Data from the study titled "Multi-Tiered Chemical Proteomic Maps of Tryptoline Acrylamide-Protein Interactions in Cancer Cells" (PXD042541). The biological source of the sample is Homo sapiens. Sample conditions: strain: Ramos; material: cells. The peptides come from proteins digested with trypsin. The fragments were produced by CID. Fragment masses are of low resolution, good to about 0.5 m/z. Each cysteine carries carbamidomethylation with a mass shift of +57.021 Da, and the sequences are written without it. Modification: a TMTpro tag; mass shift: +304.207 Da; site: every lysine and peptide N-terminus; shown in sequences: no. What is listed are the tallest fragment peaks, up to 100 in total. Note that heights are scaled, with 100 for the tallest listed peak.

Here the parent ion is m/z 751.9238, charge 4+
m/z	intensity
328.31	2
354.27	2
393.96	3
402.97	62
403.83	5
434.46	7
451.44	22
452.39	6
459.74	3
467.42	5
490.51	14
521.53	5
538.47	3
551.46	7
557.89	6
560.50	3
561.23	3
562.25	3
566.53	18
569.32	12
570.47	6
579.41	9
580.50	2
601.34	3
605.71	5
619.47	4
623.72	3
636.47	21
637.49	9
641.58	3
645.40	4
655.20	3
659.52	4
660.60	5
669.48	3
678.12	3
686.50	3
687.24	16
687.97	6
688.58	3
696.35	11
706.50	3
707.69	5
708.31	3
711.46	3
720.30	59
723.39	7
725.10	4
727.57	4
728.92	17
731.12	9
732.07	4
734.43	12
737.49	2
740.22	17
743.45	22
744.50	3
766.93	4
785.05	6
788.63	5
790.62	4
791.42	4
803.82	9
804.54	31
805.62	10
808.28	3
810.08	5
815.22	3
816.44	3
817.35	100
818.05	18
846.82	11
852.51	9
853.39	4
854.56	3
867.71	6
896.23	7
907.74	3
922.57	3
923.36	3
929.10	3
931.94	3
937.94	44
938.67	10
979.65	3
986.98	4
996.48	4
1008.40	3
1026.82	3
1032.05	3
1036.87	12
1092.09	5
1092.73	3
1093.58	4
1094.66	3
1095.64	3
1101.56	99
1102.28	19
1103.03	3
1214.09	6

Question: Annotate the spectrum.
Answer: y1 at 451.44; y2 at 579.41; y3 at 636.47; y5 at 804.54; y5(2+) at 402.97; y8(2+) at 566.53; y11(2+) at 687.24; b3 at 979.65; b3(2+) at 490.51; b7(2+) at 696.35; b10(2+) at 817.35; b13(2+) at 937.94; b15(2+) at 1036.87; b16(2+) at 1101.56; y1+i at 452.39; y2+i at 580.50; y3+i at 637.49; y5+i at 805.62

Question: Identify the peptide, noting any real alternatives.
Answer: NQKPSQVNGAPGSPTEPAGQK
Confidence: 99%
Other contenders: n/a

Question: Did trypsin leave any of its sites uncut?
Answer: No, none.

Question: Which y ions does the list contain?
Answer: y1, y2, y3, y5, y8 and y11.

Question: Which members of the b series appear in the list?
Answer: b3, b7, b10, b13, b15 and b16.

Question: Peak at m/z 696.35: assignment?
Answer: m/z 696.35 is b7(2+): the first 7 residues (NQKPSQV), charge 2+.